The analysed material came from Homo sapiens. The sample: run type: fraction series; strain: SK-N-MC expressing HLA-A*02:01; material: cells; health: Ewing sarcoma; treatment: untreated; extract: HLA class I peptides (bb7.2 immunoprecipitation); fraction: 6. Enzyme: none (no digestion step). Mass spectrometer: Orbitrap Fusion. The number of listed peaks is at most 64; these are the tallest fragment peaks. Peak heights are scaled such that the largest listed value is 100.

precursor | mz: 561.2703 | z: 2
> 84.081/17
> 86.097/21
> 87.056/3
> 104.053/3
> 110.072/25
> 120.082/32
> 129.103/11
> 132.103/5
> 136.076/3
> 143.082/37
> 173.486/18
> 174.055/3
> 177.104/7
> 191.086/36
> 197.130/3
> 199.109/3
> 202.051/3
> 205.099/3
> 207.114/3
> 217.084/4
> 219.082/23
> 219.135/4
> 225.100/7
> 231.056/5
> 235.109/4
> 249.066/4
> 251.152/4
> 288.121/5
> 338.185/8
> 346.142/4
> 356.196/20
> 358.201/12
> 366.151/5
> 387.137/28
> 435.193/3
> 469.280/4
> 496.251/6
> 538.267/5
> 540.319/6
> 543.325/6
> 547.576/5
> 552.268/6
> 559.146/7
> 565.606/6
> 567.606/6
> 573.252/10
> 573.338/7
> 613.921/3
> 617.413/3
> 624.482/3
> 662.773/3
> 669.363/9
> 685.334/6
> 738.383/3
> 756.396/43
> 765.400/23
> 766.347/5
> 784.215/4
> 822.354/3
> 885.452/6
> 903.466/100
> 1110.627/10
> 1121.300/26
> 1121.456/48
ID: SMFSEAIHSL - 0.99
Modifications: none; Formula: C49H76N12O16S; Precursor mass error: +3.3 ppm; Matched intensity: 53%
Matched peaks:
  132.103 y1 +L
  219.135 y2 +S
  356.196 y3 +H
  469.280 y4 +I
  540.319 y5 +A
  669.363 y6 +E
  756.396 y7 +S
  903.466 y8 +F
  219.082 b2 +SM
  366.151 b3 +F
  766.347 b7
  338.185 y3-18
  738.383 y7-18
  885.452 y8-18
  191.086 a2
  552.268 parent-18(2+)
  207.114 int. FS-28
  217.084 int. SE
  225.100 int. HS
  235.109 int. FS
  251.152 int. IH
  288.121 int. SEA
  435.193 int. FSEA
  86.097 immonium L/I
  104.053 immonium M
  110.072 immonium H
  120.082 immonium F